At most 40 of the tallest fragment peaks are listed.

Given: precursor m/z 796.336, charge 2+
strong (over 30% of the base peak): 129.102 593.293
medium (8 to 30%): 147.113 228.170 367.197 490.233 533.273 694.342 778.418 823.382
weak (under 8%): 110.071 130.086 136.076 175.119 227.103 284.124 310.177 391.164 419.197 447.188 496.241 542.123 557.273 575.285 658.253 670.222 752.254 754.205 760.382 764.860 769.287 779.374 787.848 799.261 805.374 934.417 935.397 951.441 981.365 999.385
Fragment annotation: 129.102 = y1-H2O; 130.086 = y1-NH3; 136.076 = imm. Y; 147.113 = y1; 227.103 = int PE; 228.170 = b2; 284.124 = int PEG; 310.177 = y2; 367.197 = y3; 391.164 = int KM[+15.9949]D; 447.188 = int PEGY; 490.233 = b4; 496.241 = y4; 542.123 = int M[+15.9949]DC[+47.9847]Q; 575.285 = y5-H2O; 593.293 = y5; 694.342 = y6; 752.254 = b6-NH3; 769.287 = b6; 805.374 = y7-H2O; 823.382 = y7; 934.417 = y8-NH3; 951.441 = y8; 981.365 = b8-H2O
Best hit: VKM[+15.9949]DC[+47.9847]QETPEGYK
Conf.: 90%
Modified residues: oxidation on M3 and trioxidation on C5; Matched intensity: 83%; Backbone bonds with an ion: 10 of 12; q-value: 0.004; Species: Homo sapiens; Measured neutral mass: 1590.657 Da; Residues the ladder does not order: V1-K2, M3-D4

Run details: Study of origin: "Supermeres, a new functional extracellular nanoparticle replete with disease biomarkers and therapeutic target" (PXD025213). Species of origin: Homo sapiens. Digestion protease: trypsin. Instrument: Q Exactive Plus; fragmentation: HCD.